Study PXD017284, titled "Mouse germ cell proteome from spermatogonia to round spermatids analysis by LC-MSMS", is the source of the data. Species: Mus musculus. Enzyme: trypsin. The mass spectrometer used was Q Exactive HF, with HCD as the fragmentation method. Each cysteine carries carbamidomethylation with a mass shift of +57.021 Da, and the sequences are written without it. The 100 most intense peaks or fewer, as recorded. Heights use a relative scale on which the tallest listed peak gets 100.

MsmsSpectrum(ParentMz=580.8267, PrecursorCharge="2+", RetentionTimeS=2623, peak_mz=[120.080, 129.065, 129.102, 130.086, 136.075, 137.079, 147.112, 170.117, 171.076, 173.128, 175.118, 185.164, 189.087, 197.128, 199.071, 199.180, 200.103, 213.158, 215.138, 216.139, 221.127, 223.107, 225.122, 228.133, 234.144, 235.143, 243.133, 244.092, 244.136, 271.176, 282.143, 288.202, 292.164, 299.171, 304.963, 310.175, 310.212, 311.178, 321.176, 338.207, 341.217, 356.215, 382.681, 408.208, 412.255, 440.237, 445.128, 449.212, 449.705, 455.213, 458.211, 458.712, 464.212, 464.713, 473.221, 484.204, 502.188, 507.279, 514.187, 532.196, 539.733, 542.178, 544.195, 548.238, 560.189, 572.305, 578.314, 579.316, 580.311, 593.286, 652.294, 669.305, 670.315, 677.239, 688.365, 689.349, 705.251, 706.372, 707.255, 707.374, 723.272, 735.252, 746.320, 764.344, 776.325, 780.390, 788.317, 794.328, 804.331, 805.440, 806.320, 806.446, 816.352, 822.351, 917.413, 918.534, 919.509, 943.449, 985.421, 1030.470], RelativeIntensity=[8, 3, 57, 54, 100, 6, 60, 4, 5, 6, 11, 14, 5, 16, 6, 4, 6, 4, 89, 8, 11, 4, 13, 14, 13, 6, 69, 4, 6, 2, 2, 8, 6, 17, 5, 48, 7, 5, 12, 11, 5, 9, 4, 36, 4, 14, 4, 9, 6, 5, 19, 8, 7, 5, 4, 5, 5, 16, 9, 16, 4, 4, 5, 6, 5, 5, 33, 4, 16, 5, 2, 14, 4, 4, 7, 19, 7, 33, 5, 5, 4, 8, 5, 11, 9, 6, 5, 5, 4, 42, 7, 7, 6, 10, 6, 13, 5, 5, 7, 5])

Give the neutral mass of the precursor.
Take the m/z, subtract 1.00728, multiply what remains by 2, and you get 1159.639 Da.

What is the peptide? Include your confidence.
ELIVQAVSSSK
Confidence: very strong, 99%
Other candidates: none found

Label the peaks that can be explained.
- 215.138: a2
- 243.133: b2
- 147.112: y1
- 129.102: y1-H2O
- 130.086: y1-NH3
- 805.440: y8
- 408.208: y4
- 578.314: y6
- 706.372: y7
- 689.349: y7-NH3
- 299.171: int. VQA
- 507.279: y5
- 228.133: int. VQ
- 185.164: int. IV-CO
- 225.122: b2-H2O
- 234.144: y2
- 321.176: y3
- 338.207: b3-H2O
- 356.215: b3
- 688.365: y7-H2O
- 806.446: y8 M+1
- 244.136: b2 M+1
- 200.103: int. QA
- 707.374: y7 M+1
- 341.217: int. IVQ
- 579.316: y6 M+1
- 412.255: int. IVQA
- 213.158: int. IV

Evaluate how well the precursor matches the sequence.
Calculation gives m/z 580.8297, hence an error of -5.2 ppm.

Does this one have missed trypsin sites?
The peptide contains none.

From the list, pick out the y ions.
y1, y2, y3, y4, y5, y6, y7 and y8.